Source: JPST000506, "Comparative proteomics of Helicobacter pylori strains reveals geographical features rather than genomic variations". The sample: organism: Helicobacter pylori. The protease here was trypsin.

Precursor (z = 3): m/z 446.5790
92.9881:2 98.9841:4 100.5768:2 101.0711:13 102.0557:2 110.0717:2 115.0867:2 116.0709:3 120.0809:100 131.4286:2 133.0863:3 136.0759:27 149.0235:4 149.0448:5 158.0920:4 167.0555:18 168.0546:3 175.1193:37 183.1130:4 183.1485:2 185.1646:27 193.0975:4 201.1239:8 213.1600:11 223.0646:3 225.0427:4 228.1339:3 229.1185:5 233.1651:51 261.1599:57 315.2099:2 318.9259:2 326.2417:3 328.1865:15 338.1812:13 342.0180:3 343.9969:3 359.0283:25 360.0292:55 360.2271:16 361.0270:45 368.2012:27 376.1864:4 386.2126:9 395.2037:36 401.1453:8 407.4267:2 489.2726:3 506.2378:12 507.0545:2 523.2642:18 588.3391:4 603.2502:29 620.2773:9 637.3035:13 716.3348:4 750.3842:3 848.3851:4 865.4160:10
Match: FLVLDLNQGYR, probability 0.99
Formula: C62H96N16O17 | Mass error: +0.9 ppm | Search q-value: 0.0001 | Observed mass: 1336.715 Da | Order not shown by the fragments: F1-L2
Assigned peaks: 101.0711 (imm Q), 120.0809 (imm F), 136.0759 (imm Y), 158.0920 (y1-NH3), 175.1193 (y1), 185.1646 (internal-LV-CO), 201.1239 (internal-LD-CO), 213.1600 (internal-LV), 228.1339 (internal-LN), 229.1185 (internal-LD), 233.1651 (a2), 261.1599 (b2), 326.2417 (internal-LVL), 328.1865 (internal-VLD), 338.1812 (y2), 360.2271 (b3), 395.2037 (y3), 506.2378 (y4-NH3), 523.2642 (y4), 588.3391 (b5), 620.2773 (y5-NH3), 637.3035 (y5), 750.3842 (y6), 848.3851 (y7-NH3), 865.4160 (y7)